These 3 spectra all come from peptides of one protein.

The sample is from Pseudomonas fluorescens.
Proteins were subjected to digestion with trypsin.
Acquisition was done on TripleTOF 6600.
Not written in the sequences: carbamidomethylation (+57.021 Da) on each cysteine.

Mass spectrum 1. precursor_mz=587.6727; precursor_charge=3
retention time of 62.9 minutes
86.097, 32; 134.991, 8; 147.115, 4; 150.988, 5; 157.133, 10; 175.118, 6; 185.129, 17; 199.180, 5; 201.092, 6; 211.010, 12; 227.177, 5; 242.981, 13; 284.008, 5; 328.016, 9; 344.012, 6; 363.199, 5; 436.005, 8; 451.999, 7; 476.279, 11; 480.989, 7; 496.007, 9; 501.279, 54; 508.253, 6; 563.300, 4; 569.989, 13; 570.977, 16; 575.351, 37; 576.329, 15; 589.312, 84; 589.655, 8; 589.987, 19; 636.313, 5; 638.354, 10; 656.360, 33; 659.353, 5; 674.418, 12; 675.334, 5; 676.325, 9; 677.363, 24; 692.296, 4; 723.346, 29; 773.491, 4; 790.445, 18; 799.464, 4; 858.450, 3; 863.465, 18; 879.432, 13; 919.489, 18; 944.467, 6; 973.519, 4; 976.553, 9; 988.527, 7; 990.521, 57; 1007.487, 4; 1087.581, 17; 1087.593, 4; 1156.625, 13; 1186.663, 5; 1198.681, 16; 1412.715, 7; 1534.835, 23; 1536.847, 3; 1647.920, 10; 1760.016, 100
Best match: LLAQHPQAEVVVITSR
Certainty: 99%
Explained peaks: 86.10 = imm. L/I; 175.12 = y1; 199.18 = a2; 227.18 = b2; 363.20 = y3; 476.28 = y4; 575.35 = y5; 674.42 = y6; 773.49 = y7; 988.53 = b9; 1087.59 = b10; 1186.66 = b11; 1198.68 = y11; 1534.84 = y14; 1647.92 = y15

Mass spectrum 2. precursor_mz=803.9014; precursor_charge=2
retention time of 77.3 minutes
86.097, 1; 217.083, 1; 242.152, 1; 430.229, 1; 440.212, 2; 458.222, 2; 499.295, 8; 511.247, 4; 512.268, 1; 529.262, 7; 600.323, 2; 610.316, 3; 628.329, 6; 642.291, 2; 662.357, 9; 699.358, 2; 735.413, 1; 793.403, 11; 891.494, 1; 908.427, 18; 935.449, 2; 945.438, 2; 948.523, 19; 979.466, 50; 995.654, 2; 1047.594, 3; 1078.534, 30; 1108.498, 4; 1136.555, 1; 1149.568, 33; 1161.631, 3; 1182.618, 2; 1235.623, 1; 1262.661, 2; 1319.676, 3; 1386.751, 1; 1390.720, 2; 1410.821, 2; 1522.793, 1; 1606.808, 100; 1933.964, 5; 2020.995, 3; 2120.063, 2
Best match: SEAGLAVADMYPNLR
Certainty: 99%
Explained peaks: 86.10 = imm. L/I; 217.08 = b2; 242.15 = internal AGL; 430.23 = a5; 440.21 = b5-H2O; 458.22 = b5; 499.30 = y4; 511.25 = b6-H2O; 529.26 = b6; 610.32 = b7-H2O; 628.33 = b7; 662.36 = y5; 699.36 = b8; 793.40 = y6; 908.43 = y7; 945.44 = b10; 979.47 = y8; 1078.53 = y9; 1108.50 = b11; 1149.57 = y10; 1262.66 = y11; 1319.68 = y12; 1390.72 = y13
Probably mixed in: WTVSPENAPDKPQYLELTYR (3+), giving 1182.62 = y9; 1522.79 = y12; 1933.96 = y16; 2021.00 = y17; 2120.06 = y18

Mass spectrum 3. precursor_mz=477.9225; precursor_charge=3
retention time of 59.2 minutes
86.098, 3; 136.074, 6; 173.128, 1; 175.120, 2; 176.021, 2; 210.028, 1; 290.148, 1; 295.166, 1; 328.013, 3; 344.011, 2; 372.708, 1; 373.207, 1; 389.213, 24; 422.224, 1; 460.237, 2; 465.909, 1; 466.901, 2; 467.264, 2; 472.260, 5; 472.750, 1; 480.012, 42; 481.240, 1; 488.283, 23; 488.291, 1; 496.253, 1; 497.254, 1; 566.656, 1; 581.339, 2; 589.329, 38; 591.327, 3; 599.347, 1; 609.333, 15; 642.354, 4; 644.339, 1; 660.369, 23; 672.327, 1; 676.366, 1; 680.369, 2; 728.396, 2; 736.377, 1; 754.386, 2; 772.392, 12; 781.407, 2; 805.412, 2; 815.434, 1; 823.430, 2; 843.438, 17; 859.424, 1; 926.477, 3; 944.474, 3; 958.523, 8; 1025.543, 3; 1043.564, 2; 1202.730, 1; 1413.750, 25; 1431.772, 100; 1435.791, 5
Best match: GIHSTLYATVVDR
Certainty: 99%
Explained peaks: 86.10 = imm. L/I; 136.07 = imm. Y; 175.12 = y1; 290.15 = y2; 295.17 = y5^2; 389.21 = y3; 422.22 = b8^2; 472.75 = b9^2; 488.28 = y4; 496.25 = b5; 581.34 = a6; 589.33 = y5; 591.33 = b6-H2O; 609.33 = b6; 642.35 = y6-H2O; 660.37 = y6; 754.39 = b7-H2O; 772.39 = b7; 805.41 = y7-H2O; 823.43 = y7; 843.44 = b8; 926.48 = b9-H2O; 944.47 = b9; 1025.54 = b10-H2O; 1043.56 = b10

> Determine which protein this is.
N-acetyl-gamma-glutamyl-phosphate reductase (argC, Q3K5W5).

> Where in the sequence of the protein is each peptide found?
LLAQHPQAEVVVITSR (20-35), SEAGLAVADMYPNLR (36-50), GIHSTLYATVVDR (241-253).

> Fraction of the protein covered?
44 of 344 residues (13%).